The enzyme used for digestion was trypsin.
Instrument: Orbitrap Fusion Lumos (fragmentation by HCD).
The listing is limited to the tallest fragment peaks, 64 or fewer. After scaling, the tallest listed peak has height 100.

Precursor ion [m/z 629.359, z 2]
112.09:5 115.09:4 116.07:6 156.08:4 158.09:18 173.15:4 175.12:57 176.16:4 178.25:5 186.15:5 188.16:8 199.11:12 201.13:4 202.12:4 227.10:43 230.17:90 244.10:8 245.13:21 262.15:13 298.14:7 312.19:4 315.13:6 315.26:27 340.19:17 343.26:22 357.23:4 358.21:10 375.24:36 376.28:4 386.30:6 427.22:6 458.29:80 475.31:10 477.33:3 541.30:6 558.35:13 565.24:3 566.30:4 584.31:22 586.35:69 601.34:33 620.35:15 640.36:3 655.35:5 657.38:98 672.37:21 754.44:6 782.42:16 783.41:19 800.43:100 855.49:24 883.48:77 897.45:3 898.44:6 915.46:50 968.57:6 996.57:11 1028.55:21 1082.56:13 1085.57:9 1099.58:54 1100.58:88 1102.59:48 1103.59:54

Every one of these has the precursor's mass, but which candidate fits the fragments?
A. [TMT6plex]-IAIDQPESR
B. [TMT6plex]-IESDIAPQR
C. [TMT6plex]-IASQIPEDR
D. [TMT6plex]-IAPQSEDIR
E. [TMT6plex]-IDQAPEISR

Answer: E
Match counts for b and y ions: 5 for A, 3 for B, 4 for C, 4 for D and 14 for E.

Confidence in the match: high, 99%
Peaks accounted for: 800.43: y7, 657.38: b4, 230.17: whole tag, 458.29: b2, 883.48: b6, 586.35: b3, 175.12: y1, 915.46: y8, 227.10: internal PE, 375.24: y3, 601.34: y5, 315.26: a1, 855.49: a6, 584.31: y5-NH3, 343.26: b1, 672.37: y6, 245.13: y2-NH3, 783.41: y7-NH3, 158.09: y1-NH3, 340.19: internal PEI, 782.42: y7-H2O, 620.35: p-H2O^2, 262.15: y2, 558.35: a3, 199.11: internal PE-CO, 996.57: b7, 358.21: y3-NH3, 244.10: internal DQ, 298.14: internal APE, 754.44: b5, 968.57: a7, 315.13: internal DQA, 427.22: internal PEIS, 898.44: y8-NH3, 655.35: y6-NH3, 112.09: imm(R-NH3), 201.13: internal IS, 357.23: y3-H2O, 897.45: y8-H2O, 640.36: b4-NH3